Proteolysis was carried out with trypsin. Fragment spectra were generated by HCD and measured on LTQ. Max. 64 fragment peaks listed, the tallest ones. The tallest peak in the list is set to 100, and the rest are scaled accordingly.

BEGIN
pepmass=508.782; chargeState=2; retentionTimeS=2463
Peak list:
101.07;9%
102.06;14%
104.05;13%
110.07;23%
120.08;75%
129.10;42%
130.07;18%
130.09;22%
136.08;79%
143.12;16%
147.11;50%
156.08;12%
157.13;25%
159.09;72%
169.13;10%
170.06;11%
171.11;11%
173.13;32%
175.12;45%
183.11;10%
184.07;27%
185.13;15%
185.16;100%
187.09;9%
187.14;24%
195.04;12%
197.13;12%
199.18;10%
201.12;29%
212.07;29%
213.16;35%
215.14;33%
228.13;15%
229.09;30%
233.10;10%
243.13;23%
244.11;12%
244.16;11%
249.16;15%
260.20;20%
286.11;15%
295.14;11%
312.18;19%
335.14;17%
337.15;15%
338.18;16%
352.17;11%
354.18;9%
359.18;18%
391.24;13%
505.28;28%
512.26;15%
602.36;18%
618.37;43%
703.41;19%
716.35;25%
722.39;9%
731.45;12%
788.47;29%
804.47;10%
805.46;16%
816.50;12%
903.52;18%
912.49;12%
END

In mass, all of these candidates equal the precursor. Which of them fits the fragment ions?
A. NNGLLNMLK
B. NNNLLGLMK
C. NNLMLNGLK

A

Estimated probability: 0.99
Explained peaks:
y1 147.11
y2 260.20
y3 391.24
y4 505.28
y5 618.37
y6 731.45
y7 788.47
b2 229.09
b3 286.11
y1-18 129.10
y1-17 130.09
b2-17 212.07
LNM internal 359.18
immonium M 104.05